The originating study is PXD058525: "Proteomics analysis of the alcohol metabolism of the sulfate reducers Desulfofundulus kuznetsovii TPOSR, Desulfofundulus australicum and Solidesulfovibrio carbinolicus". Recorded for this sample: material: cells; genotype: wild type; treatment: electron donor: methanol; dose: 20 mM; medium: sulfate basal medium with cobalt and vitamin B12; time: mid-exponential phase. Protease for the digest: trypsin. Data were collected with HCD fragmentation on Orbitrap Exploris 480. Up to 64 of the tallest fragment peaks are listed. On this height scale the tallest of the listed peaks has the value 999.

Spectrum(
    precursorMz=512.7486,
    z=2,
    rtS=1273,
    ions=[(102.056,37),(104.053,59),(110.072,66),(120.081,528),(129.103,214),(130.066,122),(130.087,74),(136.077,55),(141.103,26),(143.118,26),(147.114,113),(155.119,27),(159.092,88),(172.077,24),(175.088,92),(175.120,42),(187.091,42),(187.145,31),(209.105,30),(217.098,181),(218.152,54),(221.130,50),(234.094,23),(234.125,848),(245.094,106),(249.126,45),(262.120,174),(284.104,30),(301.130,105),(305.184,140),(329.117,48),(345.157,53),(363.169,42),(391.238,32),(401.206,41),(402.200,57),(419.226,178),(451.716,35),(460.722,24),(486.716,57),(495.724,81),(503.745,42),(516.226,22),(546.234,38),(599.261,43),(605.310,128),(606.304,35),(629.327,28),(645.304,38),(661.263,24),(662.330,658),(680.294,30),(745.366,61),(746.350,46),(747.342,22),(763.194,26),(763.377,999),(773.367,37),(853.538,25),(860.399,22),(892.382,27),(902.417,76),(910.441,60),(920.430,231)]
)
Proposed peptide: NFTGWNSAK
Est. probability: 0.99
Intensity explained: 72%
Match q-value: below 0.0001
Precursor neutral mass: 1023.483 Da
Order not shown by the fragments: none
Assigned peaks: 120.081 (imm(F)) | 129.103 (y1-H2O+) | 130.087 (y1-NH3+) | 147.114 (y1+) | 159.092 (imm(W)) | 218.152 (y2+) | 221.130 (int. FT-CO) | 234.125 (a2+) | 245.094 (b2-NH3+) | 249.126 (int. FT) | 262.120 (b2+) | 301.130 (int. WN) | 305.184 (y3+) | 345.157 (b3-H2O+) | 363.169 (b3+) | 402.200 (y4-NH3+) | 419.226 (y4+) | 503.745 (prec-H2O++) | 605.310 (y5+) | 645.304 (y6-NH3+) | 662.330 (y6+) | 745.366 (y7-H2O+) | 746.350 (y7-NH3+) | 763.377 (y7+) | 910.441 (y8+)